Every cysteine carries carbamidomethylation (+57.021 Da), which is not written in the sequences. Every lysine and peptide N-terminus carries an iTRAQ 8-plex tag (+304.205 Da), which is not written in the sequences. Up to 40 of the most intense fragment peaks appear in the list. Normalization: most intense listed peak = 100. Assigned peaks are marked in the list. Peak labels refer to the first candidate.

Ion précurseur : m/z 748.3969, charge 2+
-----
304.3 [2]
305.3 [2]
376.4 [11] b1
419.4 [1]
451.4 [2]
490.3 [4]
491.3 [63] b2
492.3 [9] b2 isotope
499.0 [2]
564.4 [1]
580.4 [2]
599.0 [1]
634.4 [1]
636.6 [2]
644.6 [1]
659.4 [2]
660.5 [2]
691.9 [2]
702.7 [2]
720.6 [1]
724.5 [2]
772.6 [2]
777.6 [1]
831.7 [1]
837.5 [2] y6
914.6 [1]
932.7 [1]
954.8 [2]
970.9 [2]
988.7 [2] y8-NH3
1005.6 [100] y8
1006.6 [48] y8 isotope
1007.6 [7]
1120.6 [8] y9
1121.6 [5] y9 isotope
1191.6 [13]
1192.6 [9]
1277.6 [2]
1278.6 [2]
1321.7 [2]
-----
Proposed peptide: ADPALCFLER, 99%
Chemical formula: C59[13C]7H106N17[15N]O19S
Cleavages seen: 3 of 9
Precursor neutral mass: 1494.779 Da
Order not fixed by the main ion series: P3-A4, L5-R10

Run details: Biological source: Rattus rattus. Conditions of this sample: material: INS-1E insulinoma cells; strain: INS-1E. The protease here was trypsin. Spectra from LTQ Orbitrap Velos, fragmentation method CID. MS2 resolution: low (0.5 m/z tolerance).